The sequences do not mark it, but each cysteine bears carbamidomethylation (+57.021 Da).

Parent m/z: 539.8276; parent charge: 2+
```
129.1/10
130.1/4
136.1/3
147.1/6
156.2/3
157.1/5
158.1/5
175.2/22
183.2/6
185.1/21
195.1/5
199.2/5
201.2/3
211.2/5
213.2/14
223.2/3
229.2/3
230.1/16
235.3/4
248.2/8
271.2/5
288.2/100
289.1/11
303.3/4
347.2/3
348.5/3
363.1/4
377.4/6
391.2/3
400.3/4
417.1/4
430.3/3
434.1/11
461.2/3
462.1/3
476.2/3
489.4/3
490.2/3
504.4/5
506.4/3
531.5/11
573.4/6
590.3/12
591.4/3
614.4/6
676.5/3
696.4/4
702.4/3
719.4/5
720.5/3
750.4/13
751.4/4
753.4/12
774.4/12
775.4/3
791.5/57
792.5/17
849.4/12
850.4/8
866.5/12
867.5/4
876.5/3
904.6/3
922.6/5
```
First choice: RVHLVADLR
P(correct): 99%
Modified residues: none
Theoretical neutral mass: 1077.6407 Da
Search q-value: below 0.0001
Protein match: N-carbamoyl-L-amino acid amidohydrolase (MSMEG_0819, A0QQN5)
Protein positions: 281-289
Observed mass: 1077.641 Da
Peak labels:
288.2,y2+
791.5,b7+
175.2,y1+
792.5,b7+ M+1
774.4,b7-NH3+
129.1,a1+
573.4,y5+
922.6,y8+
271.2,y2-NH3+
157.1,y1-H2O+
506.4,b4+
489.4,b4-NH3+
676.5,b6+
775.4,b7-NH3+ M+1

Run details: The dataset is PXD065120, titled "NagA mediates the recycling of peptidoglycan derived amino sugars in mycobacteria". The biological source of the sample is Mycolicibacterium smegmatis. Sample conditions: material: whole cells; medium: Middlebrook 7H9; time: mid-exponential phase (OD600 0.8); genotype: nagA deletion mutant. Proteins were subjected to digestion with trypsin. Data acquired on Orbitrap Fusion. The fragment scans are low resolution (about ±0.5 m/z).